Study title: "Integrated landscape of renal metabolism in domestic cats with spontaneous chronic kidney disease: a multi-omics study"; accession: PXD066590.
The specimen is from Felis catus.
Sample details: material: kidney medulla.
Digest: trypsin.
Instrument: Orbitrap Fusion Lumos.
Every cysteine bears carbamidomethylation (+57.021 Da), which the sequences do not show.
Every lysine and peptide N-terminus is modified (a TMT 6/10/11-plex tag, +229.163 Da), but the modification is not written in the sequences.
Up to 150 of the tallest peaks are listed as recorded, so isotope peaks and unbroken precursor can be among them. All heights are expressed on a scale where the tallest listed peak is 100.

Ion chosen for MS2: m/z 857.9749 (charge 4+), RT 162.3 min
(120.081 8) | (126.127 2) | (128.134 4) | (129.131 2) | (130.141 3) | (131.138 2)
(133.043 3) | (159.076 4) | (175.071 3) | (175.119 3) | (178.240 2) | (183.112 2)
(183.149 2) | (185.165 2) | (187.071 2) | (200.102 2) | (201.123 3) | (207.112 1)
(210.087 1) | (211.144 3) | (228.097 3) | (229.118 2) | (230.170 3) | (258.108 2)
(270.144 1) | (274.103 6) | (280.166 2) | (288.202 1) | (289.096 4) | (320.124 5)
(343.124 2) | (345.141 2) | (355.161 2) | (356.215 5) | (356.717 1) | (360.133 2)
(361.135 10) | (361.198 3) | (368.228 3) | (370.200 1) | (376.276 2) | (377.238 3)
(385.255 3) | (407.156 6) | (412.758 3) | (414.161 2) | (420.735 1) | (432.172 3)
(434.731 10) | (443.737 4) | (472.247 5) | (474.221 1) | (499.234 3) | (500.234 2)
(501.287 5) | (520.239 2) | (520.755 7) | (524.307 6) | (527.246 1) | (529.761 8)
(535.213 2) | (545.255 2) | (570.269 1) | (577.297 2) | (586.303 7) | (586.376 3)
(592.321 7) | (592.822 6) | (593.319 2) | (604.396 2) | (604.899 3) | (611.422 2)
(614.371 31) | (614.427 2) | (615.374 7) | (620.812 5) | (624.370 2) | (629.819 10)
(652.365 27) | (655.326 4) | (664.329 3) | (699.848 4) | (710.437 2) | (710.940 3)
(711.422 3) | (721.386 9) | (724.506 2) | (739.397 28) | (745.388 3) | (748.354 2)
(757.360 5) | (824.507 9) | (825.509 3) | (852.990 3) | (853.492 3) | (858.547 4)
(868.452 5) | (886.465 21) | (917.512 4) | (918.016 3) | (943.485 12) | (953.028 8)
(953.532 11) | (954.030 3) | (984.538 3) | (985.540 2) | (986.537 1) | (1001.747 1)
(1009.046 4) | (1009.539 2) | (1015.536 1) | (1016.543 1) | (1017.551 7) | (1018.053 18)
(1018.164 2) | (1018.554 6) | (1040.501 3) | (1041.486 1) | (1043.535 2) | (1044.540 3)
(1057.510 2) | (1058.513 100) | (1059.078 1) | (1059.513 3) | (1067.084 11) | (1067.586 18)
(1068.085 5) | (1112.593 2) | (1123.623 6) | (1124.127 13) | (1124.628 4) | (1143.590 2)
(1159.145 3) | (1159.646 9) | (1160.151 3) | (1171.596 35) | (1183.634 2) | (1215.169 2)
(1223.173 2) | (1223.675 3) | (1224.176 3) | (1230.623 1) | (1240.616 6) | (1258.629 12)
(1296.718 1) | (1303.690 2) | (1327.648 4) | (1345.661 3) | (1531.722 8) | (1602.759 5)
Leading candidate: DVGLPLCQALVEAENGNPDRVVELLLPIR 99%
Chemical formula: C148[13C]4H255N40[15N]O46S | Mass error: +0.1 ppm | Matched intensity: 28% | Cleavages seen: 19 of 28 | Source protein: Tetratricopeptide repeat protein 38 (TTC38, A0ABI8A2Z4) | Taxon: Felis catus
Assigned peaks: {"614.371": "b4", "1067.586": "y19^2+ isotope", "1124.127": "y20^2+ isotope", "1067.084": "y19^2+", "953.532": "y17^2+ isotope", "824.507": "b6", "953.028": "y17^2+", "1017.551": "y18^2+", "615.374": "b4 isotope", "1123.623": "y20^2+", "501.287": "b3", "1068.085": "y19^2+ 2nd isotope", "1124.628": "y20^2+ 2nd isotope", "917.512": "y16^2+", "1009.046": "y18-NH3^2+", "128.134": "reporter ion", "853.492": "y15^2+ isotope", "825.509": "b6 isotope", "385.255": "y3", "1159.145": "y21^2+", "1223.675": "y22^2+ isotope", "954.030": "y17^2+ 2nd isotope", "368.228": "y3-NH3", "852.990": "y15^2+", "175.119": "y1", "918.016": "y16^2+ isotope", "130.141": "reporter ion", "133.043": "imm C(cam)", "230.170": "intact tag", "984.538": "b7", "1224.176": "y22^2+ 2nd isotope", "711.422": "b5", "586.376": "a4", "126.127": "reporter ion", "611.422": "y5", "131.138": "reporter ion", "604.396": "y10^2+", "985.540": "b7 isotope", "1009.539": "y18-NH3^2+ isotope", "1223.173": "y22^2+", "129.131": "reporter ion", "1112.593": "b8", "1183.634": "b9", "724.506": "y6", "710.437": "y12^2+", "1230.623": "b21-NH3^2+", "986.537": "b7 2nd isotope", "1296.718": "b10", "288.202": "y2"}